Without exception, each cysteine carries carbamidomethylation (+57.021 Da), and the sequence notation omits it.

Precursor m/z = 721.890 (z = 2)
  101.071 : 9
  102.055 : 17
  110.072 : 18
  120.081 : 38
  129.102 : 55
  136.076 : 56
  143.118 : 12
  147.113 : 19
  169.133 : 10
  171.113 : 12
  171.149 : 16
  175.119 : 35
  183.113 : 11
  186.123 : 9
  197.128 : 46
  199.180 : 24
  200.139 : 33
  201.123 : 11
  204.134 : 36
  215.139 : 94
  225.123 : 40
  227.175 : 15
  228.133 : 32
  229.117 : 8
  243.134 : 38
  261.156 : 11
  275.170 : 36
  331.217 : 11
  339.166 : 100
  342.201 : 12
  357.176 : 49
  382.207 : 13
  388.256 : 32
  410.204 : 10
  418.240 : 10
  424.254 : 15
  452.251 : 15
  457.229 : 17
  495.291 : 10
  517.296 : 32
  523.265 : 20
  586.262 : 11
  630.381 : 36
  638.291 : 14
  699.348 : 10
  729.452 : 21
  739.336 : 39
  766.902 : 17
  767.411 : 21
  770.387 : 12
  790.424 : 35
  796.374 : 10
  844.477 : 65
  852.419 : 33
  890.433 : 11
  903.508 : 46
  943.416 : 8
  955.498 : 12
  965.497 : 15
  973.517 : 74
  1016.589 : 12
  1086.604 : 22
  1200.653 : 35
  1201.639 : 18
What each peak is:
147.113	y1
204.134	y2
275.170	y3
388.256	y4
517.296	y5
630.381	y6
729.452	y7
844.477	y8
973.517	y9
1086.604	y10
1200.653	y11
243.134	b2
357.176	b3
129.102	y1-H2O
186.123	y2-H2O
955.498	y9-H2O
225.123	b2-H2O
339.166	b3-H2O
452.251	b4-H2O
796.374	b7-NH3
102.055	a1
215.139	a2
200.139	int LN-CO
228.133	int LN
342.201	int VIE
457.229	int LEDV
Best hit: ELNLEDVIELAGK [confident]
Mods: none | Chemical formula: C63H107N15O23 | Calculated mass: 1441.7664 Da | Explained intensity: 57% | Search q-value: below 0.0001 | From protein: Tyrosine--tRNA ligase (tyrS, A0ABM5M2F1)

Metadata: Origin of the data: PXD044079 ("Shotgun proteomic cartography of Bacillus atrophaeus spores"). Species: Bacillus atrophaeus ATCC 9372. Sample details: strain: ATCC 9372; material: spores; extract: SDS-PAGE single band, trypsin digest. Digestion of the proteins employed trypsin. The instrument in this experiment was Q Exactive HF.